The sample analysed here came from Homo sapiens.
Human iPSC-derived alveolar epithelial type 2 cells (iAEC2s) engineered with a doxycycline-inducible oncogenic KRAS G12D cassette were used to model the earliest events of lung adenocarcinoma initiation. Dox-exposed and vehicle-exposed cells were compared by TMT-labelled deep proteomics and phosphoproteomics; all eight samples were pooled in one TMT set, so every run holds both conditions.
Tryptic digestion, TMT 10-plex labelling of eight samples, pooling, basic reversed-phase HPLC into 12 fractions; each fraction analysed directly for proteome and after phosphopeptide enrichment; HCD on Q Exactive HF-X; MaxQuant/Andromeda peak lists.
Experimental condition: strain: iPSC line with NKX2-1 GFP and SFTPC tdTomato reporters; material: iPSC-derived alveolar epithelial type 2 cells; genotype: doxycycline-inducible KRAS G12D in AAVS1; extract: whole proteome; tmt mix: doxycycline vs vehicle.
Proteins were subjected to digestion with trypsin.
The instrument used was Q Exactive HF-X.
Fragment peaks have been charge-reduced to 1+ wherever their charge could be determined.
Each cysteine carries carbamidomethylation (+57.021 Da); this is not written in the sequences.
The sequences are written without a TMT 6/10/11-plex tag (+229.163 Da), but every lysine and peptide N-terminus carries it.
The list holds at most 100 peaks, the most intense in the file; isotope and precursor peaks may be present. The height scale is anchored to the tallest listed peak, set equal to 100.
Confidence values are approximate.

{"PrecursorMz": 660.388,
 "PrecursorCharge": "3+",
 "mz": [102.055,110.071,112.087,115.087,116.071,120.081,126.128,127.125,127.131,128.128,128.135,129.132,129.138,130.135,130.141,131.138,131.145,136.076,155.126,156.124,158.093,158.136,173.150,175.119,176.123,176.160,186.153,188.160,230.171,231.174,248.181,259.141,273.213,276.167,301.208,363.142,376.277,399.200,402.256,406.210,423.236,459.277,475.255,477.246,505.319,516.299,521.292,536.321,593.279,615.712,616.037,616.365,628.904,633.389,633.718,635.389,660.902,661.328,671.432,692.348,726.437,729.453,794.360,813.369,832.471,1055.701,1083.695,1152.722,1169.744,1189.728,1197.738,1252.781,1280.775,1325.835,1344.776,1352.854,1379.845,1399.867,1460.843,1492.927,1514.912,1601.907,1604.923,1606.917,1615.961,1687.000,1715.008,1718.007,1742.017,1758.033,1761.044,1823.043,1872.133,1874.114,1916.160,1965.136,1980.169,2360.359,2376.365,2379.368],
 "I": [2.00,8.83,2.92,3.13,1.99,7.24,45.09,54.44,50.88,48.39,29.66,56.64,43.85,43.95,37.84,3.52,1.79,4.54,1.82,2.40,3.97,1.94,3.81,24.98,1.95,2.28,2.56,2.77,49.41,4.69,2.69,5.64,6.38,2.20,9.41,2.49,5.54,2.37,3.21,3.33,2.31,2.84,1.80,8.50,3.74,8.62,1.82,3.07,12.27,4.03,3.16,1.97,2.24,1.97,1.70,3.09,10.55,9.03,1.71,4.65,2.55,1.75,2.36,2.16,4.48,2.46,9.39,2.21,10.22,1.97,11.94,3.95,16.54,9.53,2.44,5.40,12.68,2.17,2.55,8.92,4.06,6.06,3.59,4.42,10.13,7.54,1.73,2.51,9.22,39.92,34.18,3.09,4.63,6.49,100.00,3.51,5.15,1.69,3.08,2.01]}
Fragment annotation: 175.119 y1, 276.167 y2, 423.236 y3, 536.321 y4, 635.389 y5, 301.208 b1, 402.256 b2, 459.277 b3, 516.299 b4, 726.437 b6, 1083.695 b7, 1197.738 b8, 1344.776 b9, 158.093 y1-NH3, 259.141 y2-NH3, 406.210 y3-NH3, 832.471 y7-CH4SO, 1189.728 y8-CH4SO, 1399.867 y10-CH4SO, 1280.775 b9-CH4SO, 1379.845 b10-CH4SO, 1492.927 b11-CH4SO, 273.213 a1, 1055.701 a7, 1169.744 a8, 112.087 imm. R-NH3, 120.081 imm. F, 230.171 whole tag, 126.128 reporter ion, 127.125 reporter ion, 127.131 reporter ion, 128.128 reporter ion, 128.135 reporter ion, 129.132 reporter ion, 129.138 reporter ion, 130.135 reporter ion, 130.141 reporter ion, 131.138 reporter ion, 131.145 reporter ion, 176.123 y1 M+1, 231.174 whole tag M+1
Best hit: ATGGPLKNM(ox)VLFTR [secure]
Share of listed intensity explained: 62%
Cleavages seen: 12 of 13
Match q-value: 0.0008
Residues whose order the peaks leave open: P5-L6